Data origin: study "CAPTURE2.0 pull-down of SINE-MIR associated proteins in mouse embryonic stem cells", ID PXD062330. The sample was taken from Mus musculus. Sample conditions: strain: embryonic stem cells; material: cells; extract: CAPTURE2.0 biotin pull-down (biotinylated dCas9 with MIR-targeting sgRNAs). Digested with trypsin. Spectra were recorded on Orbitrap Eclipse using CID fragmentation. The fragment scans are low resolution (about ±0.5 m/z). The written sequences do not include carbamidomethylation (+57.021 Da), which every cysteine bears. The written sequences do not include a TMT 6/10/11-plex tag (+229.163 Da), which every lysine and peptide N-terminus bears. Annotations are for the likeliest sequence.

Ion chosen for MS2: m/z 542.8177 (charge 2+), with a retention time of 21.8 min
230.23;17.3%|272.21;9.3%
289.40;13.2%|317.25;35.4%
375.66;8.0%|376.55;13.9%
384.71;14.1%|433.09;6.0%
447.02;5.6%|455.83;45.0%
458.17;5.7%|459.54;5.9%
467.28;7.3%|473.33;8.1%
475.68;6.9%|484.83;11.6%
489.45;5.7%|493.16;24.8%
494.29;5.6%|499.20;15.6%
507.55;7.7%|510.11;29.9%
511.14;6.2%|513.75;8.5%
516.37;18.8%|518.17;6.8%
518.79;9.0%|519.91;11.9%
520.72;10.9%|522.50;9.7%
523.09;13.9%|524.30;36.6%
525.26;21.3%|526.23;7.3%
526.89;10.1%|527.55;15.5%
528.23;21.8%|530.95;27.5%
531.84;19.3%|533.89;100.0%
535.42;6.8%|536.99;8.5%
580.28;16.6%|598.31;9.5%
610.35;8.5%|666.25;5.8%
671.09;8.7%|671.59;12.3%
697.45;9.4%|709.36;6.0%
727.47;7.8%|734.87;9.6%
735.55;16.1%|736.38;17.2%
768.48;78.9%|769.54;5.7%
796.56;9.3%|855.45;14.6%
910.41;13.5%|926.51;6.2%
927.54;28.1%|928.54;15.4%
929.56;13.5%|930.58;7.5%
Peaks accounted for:
671.59 y6
768.48 y7 +P
384.71 y7++
317.25 b1 +S
610.35 b4 +PPV
697.45 b5 +S
796.56 b6 +V
910.41 b7 +N
272.21 y2-NH3
458.17 y4-NH3
289.40 y2 or a1
533.89 prec-H2O++
769.54 y7 iso1
Assignment: SPPVSVNR
Probability correct: 0.99
Calculated mass: 1083.6239 Da; Matched intensity: 32%; Backbone bonds with an ion: 6 of 7; From protein: Treacle protein (Tcof1, O08784); Observed mass: 1083.621 Da